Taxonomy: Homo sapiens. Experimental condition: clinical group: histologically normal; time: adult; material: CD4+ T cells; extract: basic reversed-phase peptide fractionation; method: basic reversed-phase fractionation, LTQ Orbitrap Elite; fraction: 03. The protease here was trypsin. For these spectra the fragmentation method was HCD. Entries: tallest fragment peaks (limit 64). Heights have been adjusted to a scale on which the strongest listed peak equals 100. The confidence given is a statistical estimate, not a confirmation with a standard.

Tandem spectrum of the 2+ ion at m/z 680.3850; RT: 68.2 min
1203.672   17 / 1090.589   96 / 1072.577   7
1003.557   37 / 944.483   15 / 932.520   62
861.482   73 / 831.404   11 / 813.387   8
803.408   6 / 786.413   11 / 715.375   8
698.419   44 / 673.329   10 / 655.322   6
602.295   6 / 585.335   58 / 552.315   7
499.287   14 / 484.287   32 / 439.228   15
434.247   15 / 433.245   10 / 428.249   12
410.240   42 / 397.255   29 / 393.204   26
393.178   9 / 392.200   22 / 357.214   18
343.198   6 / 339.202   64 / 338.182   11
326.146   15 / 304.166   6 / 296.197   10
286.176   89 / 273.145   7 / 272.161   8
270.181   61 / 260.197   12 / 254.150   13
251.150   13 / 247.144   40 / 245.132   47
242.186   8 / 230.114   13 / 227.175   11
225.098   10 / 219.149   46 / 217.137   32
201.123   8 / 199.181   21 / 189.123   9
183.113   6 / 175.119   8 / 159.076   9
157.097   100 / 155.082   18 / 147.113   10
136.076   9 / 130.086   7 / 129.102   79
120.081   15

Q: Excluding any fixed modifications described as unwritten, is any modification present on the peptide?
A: Yes, it bears carbamylation on the N-terminus.

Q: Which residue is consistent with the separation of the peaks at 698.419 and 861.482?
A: Gap: 163.063 | Match: tyrosine (Y) | Residue mass: 163.063

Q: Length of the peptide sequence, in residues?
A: The peptide is 12 residues long.

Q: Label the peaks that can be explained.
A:
129.102  a(1)
130.086  y(1)-NH3
136.076  immonium Y
147.113  y(1)
157.097  b(1)
159.076  int. SA
183.113  int. LS-H2O
201.123  int. LS
225.098  int. SH
230.114  int. SAA
242.186  a(2)
251.150  int. HL
254.150  int. LSA-H2O
260.197  y(2)
270.181  b(2)
272.161  int. LSA
326.146  int. TSH
338.182  int. SHL
339.202  b(3)-H2O
343.198  int. LSAA
357.214  b(3)
393.178  int. SAAY
397.255  y(3)
410.240  b(4)-H2O
428.249  b(4)
439.228  int. ITSH
484.287  y(4)
499.287  b(5)
585.335  y(5)
698.419  y(6)
861.482  y(7)
932.520  y(8)
1003.557  y(9)
1072.577  y(10)-H2O
1090.589  y(10)
1203.672  y(11)

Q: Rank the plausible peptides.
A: (carb)-LLSAAYITSHLK
Assignment confidence: 0.99
Alternatives: n/a

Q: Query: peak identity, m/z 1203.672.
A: m/z 1203.672, ion y(11), the last 11 residues (LSAAYITSHLK), charge 1+.